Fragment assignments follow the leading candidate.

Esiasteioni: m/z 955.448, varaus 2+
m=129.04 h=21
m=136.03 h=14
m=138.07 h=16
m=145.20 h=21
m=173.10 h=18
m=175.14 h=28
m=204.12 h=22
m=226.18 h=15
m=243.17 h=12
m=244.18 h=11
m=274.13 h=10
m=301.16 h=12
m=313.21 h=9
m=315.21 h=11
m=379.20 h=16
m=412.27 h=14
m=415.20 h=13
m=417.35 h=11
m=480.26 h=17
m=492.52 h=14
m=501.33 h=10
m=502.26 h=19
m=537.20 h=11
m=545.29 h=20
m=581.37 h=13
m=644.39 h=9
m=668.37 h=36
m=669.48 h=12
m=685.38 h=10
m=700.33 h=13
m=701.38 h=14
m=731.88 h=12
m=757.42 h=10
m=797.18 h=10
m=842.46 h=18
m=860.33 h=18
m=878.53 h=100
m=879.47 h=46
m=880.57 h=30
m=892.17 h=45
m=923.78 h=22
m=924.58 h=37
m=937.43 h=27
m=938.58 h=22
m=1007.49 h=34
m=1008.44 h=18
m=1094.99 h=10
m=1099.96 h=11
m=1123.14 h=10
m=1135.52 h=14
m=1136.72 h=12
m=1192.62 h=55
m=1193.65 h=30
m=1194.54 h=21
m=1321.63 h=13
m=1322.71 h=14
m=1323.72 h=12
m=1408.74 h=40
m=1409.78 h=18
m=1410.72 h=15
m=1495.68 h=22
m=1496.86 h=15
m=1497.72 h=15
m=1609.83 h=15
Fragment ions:
y(1) +R: 175.14
y(3) +GF: 379.20
y(4) +T: 480.26
y(5) +T: 581.37
y(6) +S: 668.37
y(8) +PI: 878.53
y(9) +E: 1007.49
y(10) +Q: 1135.52
y(11) +G: 1192.62
y(12) +E: 1321.63
y(13) +S: 1408.74
y(14) +S: 1495.68
y(15) +N: 1609.83
b(2) +TA: 173.10
b(3) +Q: 301.16
b(4) +N: 415.20
b(5) +S: 502.26
b(7)-H2O: 700.33
b(7)-NH3: 701.38
b(8)-H2O: 757.42
a(2): 145.20
y(6) M+1: 669.48
y(8) M+1: 879.47
y(9) M+1: 1008.44
y(10) M+1: 1136.72
y(11) M+1: 1193.65
y(13) M+1: 1409.78
y(14) M+1: 1496.86
Best candidate: TAQNSSEGQEPISTTGFR
Match confidence: 0.99
Modifications: none
Chemical formula: C78H124N24O32
Monoisotopic mass: 1908.8813 Da
Share of listed intensity explained: 53%
Bonds covered: 14 of 17
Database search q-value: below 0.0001
From protein: T-cell activation inhibitor, mitochondrial (TCAIM, Q66JZ4)
Protein positions: 93-110
Precursor neutral mass: 1908.881 Da
Stretches of unproven order: T1-A2, P11-I12, G16-F17

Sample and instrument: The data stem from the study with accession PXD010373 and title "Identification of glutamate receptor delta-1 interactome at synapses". Source species: Mus musculus. Digestion of the proteins employed trypsin. Fragmentation by HCD; spectra measured on Orbitrap Fusion Lumos. The fragment scans are low resolution (about ±0.5 m/z).